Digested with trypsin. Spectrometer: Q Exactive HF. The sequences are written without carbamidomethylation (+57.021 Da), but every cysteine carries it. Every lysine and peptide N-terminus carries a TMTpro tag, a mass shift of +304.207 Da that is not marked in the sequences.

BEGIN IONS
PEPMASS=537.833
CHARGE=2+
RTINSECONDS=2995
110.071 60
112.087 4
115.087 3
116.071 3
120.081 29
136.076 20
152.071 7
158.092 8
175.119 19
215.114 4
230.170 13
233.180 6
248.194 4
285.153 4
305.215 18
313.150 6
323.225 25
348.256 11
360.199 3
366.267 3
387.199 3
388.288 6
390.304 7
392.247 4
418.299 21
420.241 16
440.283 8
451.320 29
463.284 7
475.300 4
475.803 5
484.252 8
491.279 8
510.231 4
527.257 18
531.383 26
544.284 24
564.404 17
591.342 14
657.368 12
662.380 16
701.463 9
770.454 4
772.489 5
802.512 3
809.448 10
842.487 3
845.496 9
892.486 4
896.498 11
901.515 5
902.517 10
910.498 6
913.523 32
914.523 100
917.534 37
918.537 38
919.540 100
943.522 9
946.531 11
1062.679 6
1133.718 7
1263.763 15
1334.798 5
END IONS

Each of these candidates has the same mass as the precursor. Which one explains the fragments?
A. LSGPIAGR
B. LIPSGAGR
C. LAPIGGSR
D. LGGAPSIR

Option: B; peptide: LIPSGAGR. For the b and y ions, the match counts are 4 for A, 7 for B, 3 for C and 3 for D.

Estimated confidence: high
Marked peaks: 175.119 (y1), 360.199 (y4), 544.284 (y6), 657.368 (y7), 418.299 (b1), 531.383 (b2), 772.489 (b5), 158.092 (y1-NH3), 215.114 (y2-NH3), 527.257 (y6-NH3), 390.304 (a1), 112.087 (Imm-R-NH3), 305.215 (whole tag)